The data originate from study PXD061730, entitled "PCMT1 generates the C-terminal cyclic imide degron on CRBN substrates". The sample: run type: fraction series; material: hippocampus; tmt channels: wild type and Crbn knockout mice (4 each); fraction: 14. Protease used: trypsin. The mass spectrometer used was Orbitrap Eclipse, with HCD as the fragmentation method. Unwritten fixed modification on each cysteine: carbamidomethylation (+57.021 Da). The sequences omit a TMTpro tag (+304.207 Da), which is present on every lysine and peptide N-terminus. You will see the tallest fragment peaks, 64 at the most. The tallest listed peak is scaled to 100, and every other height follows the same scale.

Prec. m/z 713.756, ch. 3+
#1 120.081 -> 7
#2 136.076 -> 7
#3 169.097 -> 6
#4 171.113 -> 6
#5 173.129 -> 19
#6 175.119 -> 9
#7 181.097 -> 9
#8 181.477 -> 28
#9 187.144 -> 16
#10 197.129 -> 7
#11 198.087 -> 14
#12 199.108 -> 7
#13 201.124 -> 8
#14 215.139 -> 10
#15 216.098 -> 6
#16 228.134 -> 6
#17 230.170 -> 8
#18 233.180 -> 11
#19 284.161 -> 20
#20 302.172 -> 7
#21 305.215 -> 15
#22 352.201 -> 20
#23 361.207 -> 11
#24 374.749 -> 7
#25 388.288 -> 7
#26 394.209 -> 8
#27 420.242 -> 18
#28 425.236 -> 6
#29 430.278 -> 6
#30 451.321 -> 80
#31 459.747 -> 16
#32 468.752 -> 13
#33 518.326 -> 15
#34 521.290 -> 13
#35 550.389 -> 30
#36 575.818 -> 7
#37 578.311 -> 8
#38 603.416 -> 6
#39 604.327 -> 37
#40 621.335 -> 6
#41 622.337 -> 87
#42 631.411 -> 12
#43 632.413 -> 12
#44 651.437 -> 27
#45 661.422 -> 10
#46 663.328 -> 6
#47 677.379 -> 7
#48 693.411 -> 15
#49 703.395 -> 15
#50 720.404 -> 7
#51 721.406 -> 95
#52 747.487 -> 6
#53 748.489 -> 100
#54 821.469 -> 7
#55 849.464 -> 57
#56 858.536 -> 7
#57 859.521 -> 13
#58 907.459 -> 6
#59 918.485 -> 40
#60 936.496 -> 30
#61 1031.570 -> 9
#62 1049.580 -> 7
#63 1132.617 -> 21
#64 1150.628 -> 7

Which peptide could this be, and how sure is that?
DTTVQSLTLQPTVK [confident]

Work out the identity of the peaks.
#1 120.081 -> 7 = ?
#2 136.076 -> 7 = ?
#3 169.097 -> 6 = ?
#4 171.113 -> 6 = int PT-CO
#5 173.129 -> 19 = int TV-CO
#6 175.119 -> 9 = ?
#7 181.097 -> 9 = int PT-H2O
#8 181.477 -> 28 = ?
#9 187.144 -> 16 = int LT-CO
#10 197.129 -> 7 = int LT-H2O
#11 198.087 -> 14 = int QS-H2O
#12 199.108 -> 7 = int PT
#13 201.124 -> 8 = int TV
#14 215.139 -> 10 = int LT
#15 216.098 -> 6 = int QS
#16 228.134 -> 6 = int VQ
#17 230.170 -> 8 = ?
#18 233.180 -> 11 = ?
#19 284.161 -> 20 = int TTV-H2O
#20 302.172 -> 7 = int TTV
#21 305.215 -> 15 = whole tag
#22 352.201 -> 20 = ?
#23 361.207 -> 11 = ?
#24 374.749 -> 7 = y4++
#25 388.288 -> 7 = ?
#26 394.209 -> 8 = ?
#27 420.242 -> 18 = b1+
#28 425.236 -> 6 = ?
#29 430.278 -> 6 = ?
#30 451.321 -> 80 = y1+
#31 459.747 -> 16 = ?
#32 468.752 -> 13 = ?
#33 518.326 -> 15 = ?
#34 521.290 -> 13 = b2+
#35 550.389 -> 30 = y2+
#36 575.818 -> 7 = ?
#37 578.311 -> 8 = ?
#38 603.416 -> 6 = ?
#39 604.327 -> 37 = b3-H2O+
#40 621.335 -> 6 = ?
#41 622.337 -> 87 = b3+
#42 631.411 -> 12 = ?
#43 632.413 -> 12 = ?
#44 651.437 -> 27 = y3+
#45 661.422 -> 10 = ?
#46 663.328 -> 6 = ?
#47 677.379 -> 7 = ?
#48 693.411 -> 15 = a4+
#49 703.395 -> 15 = b4-H2O+
#50 720.404 -> 7 = ?
#51 721.406 -> 95 = b4+
#52 747.487 -> 6 = ?
#53 748.489 -> 100 = y4+
#54 821.469 -> 7 = a5+
#55 849.464 -> 57 = b5+
#56 858.536 -> 7 = y5-H2O+
#57 859.521 -> 13 = y5-NH3+
#58 907.459 -> 6 = ?
#59 918.485 -> 40 = b6-H2O+
#60 936.496 -> 30 = b6+
#61 1031.570 -> 9 = b7-H2O+
#62 1049.580 -> 7 = b7+
#63 1132.617 -> 21 = b8-H2O+
#64 1150.628 -> 7 = b8+

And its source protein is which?
von Willebrand factor A domain-containing protein 8 (Vwa8, Q8CC88, Mus musculus), residues 809 to 822.

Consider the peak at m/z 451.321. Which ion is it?
m/z 451.321 is identified as y1+, representing the last residue (K), charge 1+.

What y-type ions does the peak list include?
y1, y2, y3 and y4.

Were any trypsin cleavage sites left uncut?
There are none.